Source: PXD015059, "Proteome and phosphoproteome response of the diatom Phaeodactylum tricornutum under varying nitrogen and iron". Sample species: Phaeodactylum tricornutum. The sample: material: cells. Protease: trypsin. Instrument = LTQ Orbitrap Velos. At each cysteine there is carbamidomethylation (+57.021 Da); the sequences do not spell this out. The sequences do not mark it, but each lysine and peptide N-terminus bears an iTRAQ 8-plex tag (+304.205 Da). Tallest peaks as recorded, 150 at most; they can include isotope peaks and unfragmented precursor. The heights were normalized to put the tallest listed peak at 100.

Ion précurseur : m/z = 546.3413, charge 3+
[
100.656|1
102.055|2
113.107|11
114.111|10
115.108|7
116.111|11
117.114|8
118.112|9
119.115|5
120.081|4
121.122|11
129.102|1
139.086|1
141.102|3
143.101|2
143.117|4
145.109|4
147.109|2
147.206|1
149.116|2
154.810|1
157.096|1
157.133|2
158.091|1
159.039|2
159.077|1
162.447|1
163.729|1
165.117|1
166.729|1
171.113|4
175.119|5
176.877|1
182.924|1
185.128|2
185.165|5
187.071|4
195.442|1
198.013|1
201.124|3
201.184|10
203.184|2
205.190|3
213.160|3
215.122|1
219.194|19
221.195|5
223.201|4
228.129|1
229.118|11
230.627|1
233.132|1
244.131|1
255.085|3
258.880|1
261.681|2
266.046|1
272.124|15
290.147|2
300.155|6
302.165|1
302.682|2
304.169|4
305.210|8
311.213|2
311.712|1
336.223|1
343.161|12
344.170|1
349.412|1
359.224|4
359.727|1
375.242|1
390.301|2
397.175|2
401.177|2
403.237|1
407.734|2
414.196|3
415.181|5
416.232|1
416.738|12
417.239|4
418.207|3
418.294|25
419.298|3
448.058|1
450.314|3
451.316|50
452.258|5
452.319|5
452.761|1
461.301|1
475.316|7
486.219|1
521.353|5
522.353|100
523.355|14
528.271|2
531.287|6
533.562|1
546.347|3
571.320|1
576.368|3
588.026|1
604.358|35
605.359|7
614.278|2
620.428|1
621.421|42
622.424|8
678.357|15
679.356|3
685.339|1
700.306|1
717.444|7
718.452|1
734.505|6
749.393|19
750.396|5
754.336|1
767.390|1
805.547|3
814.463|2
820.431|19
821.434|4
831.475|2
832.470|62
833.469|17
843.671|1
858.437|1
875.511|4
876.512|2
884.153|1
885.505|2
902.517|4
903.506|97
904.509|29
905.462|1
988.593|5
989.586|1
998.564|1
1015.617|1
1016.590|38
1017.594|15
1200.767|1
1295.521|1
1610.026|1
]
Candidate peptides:
1) LGELDALVAK [0.99]
Modified residues: only the fixed ones; Formula: C60[13C]14H129N17[15N]2O21; Precursor error: -0.0 ppm; Intensity explained: 72%; Bonds covered: 9 of 9; Protein match: Uncharacterized protein (PTTT1_LOCUS9829, A0A8J9S1Z0); Location: 180-189; Order not fixed by the main ion series: none
Fragment ions:
  451.316 y1+
  522.353 y2+
  261.681 y2++
  621.421 y3+
  311.213 y3++
  734.505 y4+
  805.547 y5+
  418.294 b1+
  475.316 b2+
  604.358 b3+
  717.444 b4+
  832.470 b5+
  903.506 b6+
  1016.590 b7+
  814.463 b5-H2O+
  390.301 a1+
  576.368 a3+
  875.511 a6+
  988.593 a7+
  143.117 internal VA-CO
  157.133 internal AL-CO
  159.077 internal GE-CO
  171.113 internal VA
  185.128 internal AL
  185.165 internal LV-CO
  187.071 internal GE
  201.124 internal LD-CO
  213.160 internal LV
  229.118 internal LD
  300.155 internal GEL
  415.181 internal GELD
  102.055 E immonium
  305.210 cleaved tag
  113.107 reporter ion
  114.111 reporter ion
  115.108 reporter ion
  116.111 reporter ion
  117.114 reporter ion
  118.112 reporter ion
  119.115 reporter ion
  121.122 reporter ion
  311.712 y3++ isotope
  419.298 b1+ isotope
  452.319 y1+ isotope
  523.355 y2+ isotope
  605.359 b3+ isotope
  622.424 y3+ isotope
  718.452 b4+ isotope
  833.469 b5+ isotope
  876.512 a6+ isotope
  904.509 b6+ isotope
  1017.594 b7+ isotope